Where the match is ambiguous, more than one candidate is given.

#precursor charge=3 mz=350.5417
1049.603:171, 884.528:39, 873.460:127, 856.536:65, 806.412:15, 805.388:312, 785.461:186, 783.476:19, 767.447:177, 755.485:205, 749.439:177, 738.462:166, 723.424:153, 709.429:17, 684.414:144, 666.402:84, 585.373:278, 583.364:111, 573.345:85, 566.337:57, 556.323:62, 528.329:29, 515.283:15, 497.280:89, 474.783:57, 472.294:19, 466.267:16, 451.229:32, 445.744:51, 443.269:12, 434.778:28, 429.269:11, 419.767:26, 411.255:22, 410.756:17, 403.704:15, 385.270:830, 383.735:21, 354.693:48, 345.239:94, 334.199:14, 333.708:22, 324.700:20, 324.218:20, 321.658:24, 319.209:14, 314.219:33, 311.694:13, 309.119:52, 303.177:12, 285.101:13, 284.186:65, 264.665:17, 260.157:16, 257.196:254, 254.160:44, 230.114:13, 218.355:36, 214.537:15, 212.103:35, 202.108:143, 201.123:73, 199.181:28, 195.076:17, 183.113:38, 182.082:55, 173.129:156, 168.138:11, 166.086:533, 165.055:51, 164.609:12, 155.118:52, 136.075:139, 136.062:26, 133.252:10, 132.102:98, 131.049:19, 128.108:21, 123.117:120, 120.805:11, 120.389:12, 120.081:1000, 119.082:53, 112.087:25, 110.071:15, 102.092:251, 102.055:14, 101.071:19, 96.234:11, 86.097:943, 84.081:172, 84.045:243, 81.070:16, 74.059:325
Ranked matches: {"TQRGLKTVF": "99%"}
Precursor error: +0.3 ppm
Share of listed intensity explained: 46%
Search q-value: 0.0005
Neutral mass: 1048.603 Da
Fragment annotation:
  120.081 imm F
  86.097 imm L/I
  166.086 y1
  74.059 a1
  84.045 imm Q-NH3
  785.461 b7
  767.447 b7-H2O
  84.081 imm K-NH3
  1049.603 p
  684.414 b6
  666.402 b6-H2O
  856.536 a8
  556.323 b5
  474.783 y8²⁺
  884.528 b8
  212.103 b2-H2O
  112.087 imm R-NH3
  333.708 b6-H2O²⁺
  101.071 imm Q
  410.756 y7²⁺
  466.267 y8-NH3²⁺
  334.199 b6-NH3²⁺
  230.114 b2

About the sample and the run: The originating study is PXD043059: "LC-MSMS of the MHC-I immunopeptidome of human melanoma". The sample is from Homo sapiens. Sample details: extract: MHC class I immunoprecipitated peptides. These are peptides measured without any protease digest. Spectrometer: orbitrap.